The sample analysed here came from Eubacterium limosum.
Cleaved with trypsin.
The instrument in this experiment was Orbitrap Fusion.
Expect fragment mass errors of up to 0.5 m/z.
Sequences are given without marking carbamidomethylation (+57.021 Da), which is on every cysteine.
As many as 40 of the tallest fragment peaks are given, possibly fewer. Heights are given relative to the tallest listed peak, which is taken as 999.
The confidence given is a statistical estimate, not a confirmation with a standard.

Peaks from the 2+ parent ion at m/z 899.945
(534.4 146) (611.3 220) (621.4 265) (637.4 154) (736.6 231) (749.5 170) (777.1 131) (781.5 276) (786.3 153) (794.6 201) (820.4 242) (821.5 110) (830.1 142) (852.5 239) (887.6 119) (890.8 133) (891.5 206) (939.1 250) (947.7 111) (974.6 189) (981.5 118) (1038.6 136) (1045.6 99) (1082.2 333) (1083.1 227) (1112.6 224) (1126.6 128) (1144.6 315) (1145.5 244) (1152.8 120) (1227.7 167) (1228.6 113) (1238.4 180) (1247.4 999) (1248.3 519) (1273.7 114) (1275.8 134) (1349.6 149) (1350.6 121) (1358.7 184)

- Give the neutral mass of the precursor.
  Multiplying (m/z − 1.00728) by 2 gives a neutral mass of 1797.875 Da.

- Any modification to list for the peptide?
  No, none to report.

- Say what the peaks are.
  611.3 -> y5+, 781.5 -> y7+, 852.5 -> y8+, 981.5 -> y9+, 1112.6 -> y10+, 1227.7 -> y11+, 1358.7 -> y12+, 736.6 -> y13++, 786.3 -> y14++, 1228.6 -> y11+ 13C

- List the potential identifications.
  DIVIMDMEAGIEHLGR (prob. 0.99)

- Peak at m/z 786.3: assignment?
  The peak at m/z 786.3 comes from y14++, that is, the last 14 residues (VIMDMEAGIEHLGR), charge 2+.

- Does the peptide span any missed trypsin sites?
  None present.

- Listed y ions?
  y5, y7, y8, y9, y10, y11, y12, y13 and y14.